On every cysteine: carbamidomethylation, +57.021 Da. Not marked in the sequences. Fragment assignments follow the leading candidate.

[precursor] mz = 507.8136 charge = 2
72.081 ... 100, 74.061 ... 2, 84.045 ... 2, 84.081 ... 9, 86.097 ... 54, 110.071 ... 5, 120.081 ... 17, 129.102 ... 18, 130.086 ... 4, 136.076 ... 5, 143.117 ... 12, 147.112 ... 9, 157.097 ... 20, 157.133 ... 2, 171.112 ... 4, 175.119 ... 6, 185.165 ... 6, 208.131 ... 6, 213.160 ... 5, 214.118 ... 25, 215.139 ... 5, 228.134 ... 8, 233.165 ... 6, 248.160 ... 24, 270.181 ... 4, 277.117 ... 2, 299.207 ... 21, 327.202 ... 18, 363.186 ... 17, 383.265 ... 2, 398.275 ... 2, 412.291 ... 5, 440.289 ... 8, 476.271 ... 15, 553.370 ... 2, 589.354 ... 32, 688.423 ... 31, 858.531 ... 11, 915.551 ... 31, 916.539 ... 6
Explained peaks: 147.112 is y1, 248.160 is y2, 363.186 is y3, 476.271 is y4, 589.354 is y5, 688.423 is y6, 858.531 is y8, 915.551 is y9, 157.097 is b2, 214.118 is b3, 327.202 is b4, 130.086 is y1-17, 129.102 is a2, 299.207 is a4, 143.117 is int. GL-28, 171.112 is int. GL, 185.165 is int. LV-28, 213.160 is int. LV, 228.134 is int. GGL, 270.181 is int. GLV, 383.265 is int. GLVL, 72.081 is Imm-V, 74.061 is Imm-T, 84.081 is Imm-K-17, 86.097 is Imm-L/I
Candidates:
- VGGLVLIDTK | almost certain, 99%
Mods: none
Formula: C46H83N11O14
Monoisotopic mass: 1013.6121 Da
Intensity explained: 86%
Protein match: Alpha/beta hydrolase (RAM_39720, A0A9R0P4X9)
Measured neutral mass: 1013.613 Da

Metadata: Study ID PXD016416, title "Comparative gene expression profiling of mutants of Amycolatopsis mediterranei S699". Organism(s): Amycolatopsis mediterranei S699. Proteolytic enzyme: trypsin. Spectra from Q Exactive.